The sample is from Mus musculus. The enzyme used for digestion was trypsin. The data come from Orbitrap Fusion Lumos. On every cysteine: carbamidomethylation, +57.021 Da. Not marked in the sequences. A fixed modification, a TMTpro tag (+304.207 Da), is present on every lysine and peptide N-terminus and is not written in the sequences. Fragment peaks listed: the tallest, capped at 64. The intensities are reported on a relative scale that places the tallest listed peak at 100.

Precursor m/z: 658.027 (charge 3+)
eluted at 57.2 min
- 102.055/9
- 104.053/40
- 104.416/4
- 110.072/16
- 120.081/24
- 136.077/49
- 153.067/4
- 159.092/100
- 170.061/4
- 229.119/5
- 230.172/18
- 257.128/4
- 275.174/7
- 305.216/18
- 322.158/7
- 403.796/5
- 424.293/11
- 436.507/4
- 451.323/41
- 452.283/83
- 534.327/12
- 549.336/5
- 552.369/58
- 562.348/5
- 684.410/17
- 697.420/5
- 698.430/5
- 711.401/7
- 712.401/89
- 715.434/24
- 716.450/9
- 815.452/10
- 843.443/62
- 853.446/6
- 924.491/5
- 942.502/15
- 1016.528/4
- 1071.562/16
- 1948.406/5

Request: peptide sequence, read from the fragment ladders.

The precursor sits at m/z 658.027 with charge 3+, so the neutral mass is 1971.059 Da.

The y ladder begins at 19.018 (water plus a proton) and is read from the C-terminus:
y1 451.323: +432.305 = K(+304.21)
y2 552.369: +101.046 = T
y3 715.434: +163.065 = Y
From the last y ion to the intact peptide (MH+): 1256.63 = a gap that this step does not resolve

We read the b series from the N-terminus, starting from a proton (1.007):
b1 452.283: +451.276 = F with the terminal +304.21
b2 549.336: +97.053 = P
b3 712.401: +163.065 = Y
b4 843.443: +131.042 = M
b5 942.502: +99.059 = V
b6 1071.562: +129.060 = E

Joining the ladders at b 1071.562 and y 715.434: 186.08 = W

The assignment is FPYMVEWYTK, and calculation gives its mass as 1971.046 Da.

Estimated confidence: 99%
Annotation: 102.055 = immonium E; 104.053 = immonium M; 120.081 = immonium F; 136.077 = immonium Y; 159.092 = immonium W; 229.119 = internal VE; 305.216 = cleaved tag; 424.293 = a1; 451.323 = y1; 452.283 = b1; 549.336 = b2; 552.369 = y2; 684.410 = a3; 697.420 = y3-H2O; 712.401 = b3; 715.434 = y3; 815.452 = a4; 843.443 = b4; 924.491 = b5-H2O; 942.502 = b5; 1071.562 = b6